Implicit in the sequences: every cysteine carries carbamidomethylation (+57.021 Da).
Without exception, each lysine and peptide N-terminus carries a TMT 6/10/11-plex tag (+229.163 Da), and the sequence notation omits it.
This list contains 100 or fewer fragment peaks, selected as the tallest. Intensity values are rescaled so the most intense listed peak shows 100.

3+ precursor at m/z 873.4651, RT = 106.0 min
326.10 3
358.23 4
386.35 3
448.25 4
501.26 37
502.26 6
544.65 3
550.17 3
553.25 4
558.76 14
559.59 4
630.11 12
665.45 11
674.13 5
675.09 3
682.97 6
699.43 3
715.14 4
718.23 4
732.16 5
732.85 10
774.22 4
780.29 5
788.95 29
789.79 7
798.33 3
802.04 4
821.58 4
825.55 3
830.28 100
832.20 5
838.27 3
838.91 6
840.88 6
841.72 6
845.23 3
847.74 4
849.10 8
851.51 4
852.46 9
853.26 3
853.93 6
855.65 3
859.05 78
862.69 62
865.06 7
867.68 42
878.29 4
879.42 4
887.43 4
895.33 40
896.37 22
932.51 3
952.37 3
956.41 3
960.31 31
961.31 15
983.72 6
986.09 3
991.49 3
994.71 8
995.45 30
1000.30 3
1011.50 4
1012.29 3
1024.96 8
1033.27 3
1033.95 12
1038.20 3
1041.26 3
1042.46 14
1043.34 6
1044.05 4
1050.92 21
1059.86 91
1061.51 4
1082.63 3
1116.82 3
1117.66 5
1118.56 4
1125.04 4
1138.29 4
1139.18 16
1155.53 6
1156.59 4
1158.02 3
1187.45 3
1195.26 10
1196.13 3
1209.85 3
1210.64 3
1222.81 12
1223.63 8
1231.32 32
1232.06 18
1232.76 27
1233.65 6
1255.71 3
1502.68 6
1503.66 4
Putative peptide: GVDESGADRFTVLFPSGTPLPAR (prob. 0.99)
Theoretical neutral mass: 2617.3703 Da; Cleavages seen: 12 of 22; Protein: Heat shock 70 kDa protein 14 (Hspa14, Q99M31); Residues: 403-425; Order not fixed by the main ion series: G1-D3, S5-G6, F10-V12, S16-T18, P19-A22
Fragment assignments: a2 at 358.23, b3 at 501.26, b3+i at 502.26, y5 at 553.25, b9²⁺ at 558.76, b4 at 630.11, b12²⁺ at 732.85, b6 at 774.22, b13²⁺ at 788.95, y8 at 798.33, y15²⁺ at 830.28, b7 at 845.23, b14²⁺ at 862.69, parent-H2O³⁺ at 867.68, y16²⁺ at 887.43, y9 at 895.33, y9+i at 896.37, b8 at 960.31, b8+i at 961.31, y19²⁺ at 995.45, b18²⁺ at 1033.95, y10 at 1042.46, y10+i at 1043.34, y20-NH3²⁺ or y20-H2O²⁺ at 1050.92, y20²⁺ at 1059.86, y11 at 1155.53, y11+i at 1156.59, b22²⁺ at 1222.81, y14 at 1502.68, y14+i at 1503.66

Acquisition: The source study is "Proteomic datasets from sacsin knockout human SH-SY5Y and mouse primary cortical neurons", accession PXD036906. Origin (species): Mus musculus. Proteins were digested with trypsin. The data were collected using CID fragmentation. Fragment masses are of low resolution, good to about 0.5 m/z.